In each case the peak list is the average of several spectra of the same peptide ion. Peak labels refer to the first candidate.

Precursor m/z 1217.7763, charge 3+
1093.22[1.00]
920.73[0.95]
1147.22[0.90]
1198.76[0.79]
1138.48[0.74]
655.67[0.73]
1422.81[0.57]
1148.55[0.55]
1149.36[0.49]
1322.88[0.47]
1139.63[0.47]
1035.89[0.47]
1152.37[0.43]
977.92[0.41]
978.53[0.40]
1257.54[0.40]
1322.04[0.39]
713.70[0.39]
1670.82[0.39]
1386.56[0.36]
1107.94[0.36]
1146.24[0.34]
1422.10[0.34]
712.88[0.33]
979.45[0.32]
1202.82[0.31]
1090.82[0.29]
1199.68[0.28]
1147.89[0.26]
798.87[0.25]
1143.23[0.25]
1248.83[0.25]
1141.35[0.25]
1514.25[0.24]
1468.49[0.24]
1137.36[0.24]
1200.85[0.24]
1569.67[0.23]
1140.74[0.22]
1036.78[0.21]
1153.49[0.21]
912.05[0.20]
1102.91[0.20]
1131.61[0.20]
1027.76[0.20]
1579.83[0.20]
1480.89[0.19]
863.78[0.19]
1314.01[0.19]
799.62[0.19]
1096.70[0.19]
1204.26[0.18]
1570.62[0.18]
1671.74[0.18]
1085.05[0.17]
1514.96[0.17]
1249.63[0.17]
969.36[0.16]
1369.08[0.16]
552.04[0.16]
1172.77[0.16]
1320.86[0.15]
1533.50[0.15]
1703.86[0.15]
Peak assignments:
- y12^2, 712.88
- y14^2, 798.87
- y16-18^2, 912.05
- y16^2, 920.73
- y17-18^2, 969.36
- y17^2, 978.53
- y18^2, 1035.89
- y19^2, 1093.22
- b10, 1137.36
- b24-18^2, 1320.86
- y23^2, 1322.88
- y25^2, 1422.81
Top candidate: (+42.01)-DAPAES(+79.97)DAEEEAEDDDN(+0.98)EGDDSDNESK(+28.03)SEETK(+28.03)
Estimated probability: 55%
Competing matches: (+42.01)-DAPAES(+79.97)DAEEEAEDDDNEGDDSDN(+0.98)ESK(+28.03)SEETK(+28.03) (confidence 35%)
Source protein: Calreticulin-1 (CRT1, O04151)
Residues: 376-407
Taxon: Arabidopsis thaliana

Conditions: Origin (species): Arabidopsis thaliana. Peptide fragmentation: CID. Fragments were measured at unit resolution, so match them within 0.5 m/z.